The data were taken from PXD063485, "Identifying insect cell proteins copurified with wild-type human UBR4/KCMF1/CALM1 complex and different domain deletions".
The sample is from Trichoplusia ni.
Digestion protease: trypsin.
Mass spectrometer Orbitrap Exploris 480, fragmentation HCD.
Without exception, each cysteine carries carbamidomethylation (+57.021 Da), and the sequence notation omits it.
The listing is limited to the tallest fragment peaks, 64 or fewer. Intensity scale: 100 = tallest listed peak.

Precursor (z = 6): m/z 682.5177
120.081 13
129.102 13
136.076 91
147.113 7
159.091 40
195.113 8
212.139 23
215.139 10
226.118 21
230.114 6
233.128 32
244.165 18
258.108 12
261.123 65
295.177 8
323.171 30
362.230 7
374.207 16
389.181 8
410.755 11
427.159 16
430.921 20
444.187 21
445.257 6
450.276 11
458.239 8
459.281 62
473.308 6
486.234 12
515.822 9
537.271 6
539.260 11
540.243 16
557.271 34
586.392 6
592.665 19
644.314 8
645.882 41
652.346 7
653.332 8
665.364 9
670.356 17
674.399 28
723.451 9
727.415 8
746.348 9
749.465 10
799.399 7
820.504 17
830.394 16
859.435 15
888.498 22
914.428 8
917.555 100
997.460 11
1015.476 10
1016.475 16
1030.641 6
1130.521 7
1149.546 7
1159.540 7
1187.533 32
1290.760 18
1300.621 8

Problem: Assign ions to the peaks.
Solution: F immonium 120.08, y1-H2O 129.10, Y immonium 136.08, y1 147.11, W immonium 159.09, int PP 195.11, int TI 215.14, int PQ 226.12, a2 230.11, int YP-CO 233.13, y2 244.17, b2 258.11, int YP 261.12, int PPQ 323.17, y6++ 362.23, int PYI 374.21, int PQY 389.18, y7++ 410.76, b3-NH3 427.16, y11+++ 430.92, b3 444.19, int IPPH 445.26, y8-H2O++ 450.28, y8++ 459.28, y4 473.31, int PPQY 486.23, y9++ 515.82, int YPYI 537.27, b4-H2O 539.26, b4-NH3 540.24, b4 557.27, y5 586.39, y15+++ 592.67, y11++ 645.88, b5-H2O 652.35, b5-NH3 653.33, b5 670.36, int PPHITK 674.40, y6 723.45, y12++ 727.42, int PPQYPY 746.35, b6 799.40, y7 820.50, y15++ 888.50, b7 914.43, y8 917.56, b8-H2O 997.46, b8 1015.48, y9 1030.64, y11 1290.76

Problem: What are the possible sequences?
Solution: QEWLIEDTIGNWWRPNFEPPQYPYIPPHITKPK, probability 99%

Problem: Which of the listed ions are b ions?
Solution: b2, b3, b4, b5, b6, b7 and b8.

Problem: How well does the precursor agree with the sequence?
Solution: That is an error of +1.2 ppm, since the calculated m/z is 682.5169.

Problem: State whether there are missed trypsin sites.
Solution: None.